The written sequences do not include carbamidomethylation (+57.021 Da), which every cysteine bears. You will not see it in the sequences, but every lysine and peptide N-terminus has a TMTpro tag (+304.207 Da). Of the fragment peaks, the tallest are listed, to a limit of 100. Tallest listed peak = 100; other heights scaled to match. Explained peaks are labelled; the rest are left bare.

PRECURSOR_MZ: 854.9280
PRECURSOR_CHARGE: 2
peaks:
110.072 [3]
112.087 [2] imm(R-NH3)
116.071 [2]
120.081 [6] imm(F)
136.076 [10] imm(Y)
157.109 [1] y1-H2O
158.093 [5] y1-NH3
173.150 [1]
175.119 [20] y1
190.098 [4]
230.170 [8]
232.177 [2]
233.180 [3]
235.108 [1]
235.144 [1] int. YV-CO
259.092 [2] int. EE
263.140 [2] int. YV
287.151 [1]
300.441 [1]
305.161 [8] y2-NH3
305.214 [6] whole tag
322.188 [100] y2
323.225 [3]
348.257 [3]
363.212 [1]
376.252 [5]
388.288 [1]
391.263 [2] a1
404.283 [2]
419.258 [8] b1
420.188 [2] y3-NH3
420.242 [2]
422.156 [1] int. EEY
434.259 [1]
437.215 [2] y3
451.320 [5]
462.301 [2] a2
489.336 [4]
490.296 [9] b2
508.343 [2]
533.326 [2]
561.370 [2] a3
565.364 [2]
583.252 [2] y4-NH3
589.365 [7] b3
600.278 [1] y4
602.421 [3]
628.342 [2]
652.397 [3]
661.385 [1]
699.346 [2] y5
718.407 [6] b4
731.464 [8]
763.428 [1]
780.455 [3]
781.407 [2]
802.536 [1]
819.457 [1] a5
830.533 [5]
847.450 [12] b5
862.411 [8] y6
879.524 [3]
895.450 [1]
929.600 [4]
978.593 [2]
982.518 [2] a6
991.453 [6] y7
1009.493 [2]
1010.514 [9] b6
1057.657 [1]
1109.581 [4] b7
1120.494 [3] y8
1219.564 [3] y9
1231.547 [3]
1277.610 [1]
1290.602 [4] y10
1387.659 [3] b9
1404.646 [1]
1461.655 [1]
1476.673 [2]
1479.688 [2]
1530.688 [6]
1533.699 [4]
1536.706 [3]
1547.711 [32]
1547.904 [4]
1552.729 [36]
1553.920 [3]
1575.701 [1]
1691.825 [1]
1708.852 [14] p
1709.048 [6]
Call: NAVEEYVYDFR
Certainty: 0.99
Mods: only the fixed ones
Elemental formula: C72[13C]7H114N16[15N]2O24
Error: -0.8 ppm
Matched intensity: 57%
Source protein: Heat shock 70 kDa protein 4L (HSPA4L, O95757)
Residues: 622-632
Observed mass: 1707.841 Da
Residues the ladder does not order: none

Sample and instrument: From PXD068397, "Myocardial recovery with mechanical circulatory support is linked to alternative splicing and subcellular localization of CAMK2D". The sample was sourced from Homo sapiens. The digesting enzyme was trypsin. Instrument for these spectra: Q Exactive HF-X. Note that fragments of known charge are reported as if singly charged.